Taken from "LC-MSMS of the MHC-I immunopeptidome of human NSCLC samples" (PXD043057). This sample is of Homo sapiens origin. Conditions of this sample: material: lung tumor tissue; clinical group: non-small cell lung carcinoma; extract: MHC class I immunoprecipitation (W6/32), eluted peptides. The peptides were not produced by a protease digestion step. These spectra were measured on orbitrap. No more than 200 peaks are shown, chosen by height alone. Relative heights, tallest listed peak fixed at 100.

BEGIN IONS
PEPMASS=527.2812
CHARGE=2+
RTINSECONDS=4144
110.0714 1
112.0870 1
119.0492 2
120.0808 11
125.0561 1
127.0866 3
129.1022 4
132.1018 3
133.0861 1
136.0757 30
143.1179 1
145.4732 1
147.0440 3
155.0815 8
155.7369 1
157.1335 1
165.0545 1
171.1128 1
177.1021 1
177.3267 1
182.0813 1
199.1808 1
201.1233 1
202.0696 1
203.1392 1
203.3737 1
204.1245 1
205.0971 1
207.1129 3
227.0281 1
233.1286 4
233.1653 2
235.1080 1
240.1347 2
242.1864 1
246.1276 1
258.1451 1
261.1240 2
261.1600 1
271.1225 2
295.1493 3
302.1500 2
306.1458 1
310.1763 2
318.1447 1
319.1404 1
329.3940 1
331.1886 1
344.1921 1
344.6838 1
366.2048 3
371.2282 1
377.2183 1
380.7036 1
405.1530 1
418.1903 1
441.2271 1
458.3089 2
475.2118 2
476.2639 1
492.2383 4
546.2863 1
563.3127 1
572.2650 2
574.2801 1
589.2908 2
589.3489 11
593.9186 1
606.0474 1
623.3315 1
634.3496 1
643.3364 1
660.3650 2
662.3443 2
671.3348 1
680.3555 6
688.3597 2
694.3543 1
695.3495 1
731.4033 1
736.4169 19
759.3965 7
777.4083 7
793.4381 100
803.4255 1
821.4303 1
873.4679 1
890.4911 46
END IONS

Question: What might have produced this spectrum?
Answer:
1) YPGFMRVAL (near certain)

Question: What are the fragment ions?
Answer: 112.0870 imm R-NH3, 120.0808 imm F, 127.0866 int. PG-CO, 132.1018 y1, 136.0757 imm Y, 143.1179 int. VA-CO, 155.0815 int. PG, 171.1128 int. VA, 177.1021 int. GF-CO, 203.1392 y2, 205.0971 int. GF, 233.1286 a2, 261.1240 b2, 302.1500 int. PGF, 318.1447 b3, 458.3089 y4, 492.2383 int. GFMR, 589.2908 int. PGFMR, 589.3489 y5, 688.3597 int. PGFMRV, 736.4169 y6, 793.4381 y7, 873.4679 y8-NH3, 890.4911 y8

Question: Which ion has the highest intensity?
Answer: The ion observed at m/z 793.4381 is y7. It represents the last 7 residues (GFMRVAL), charge 1+.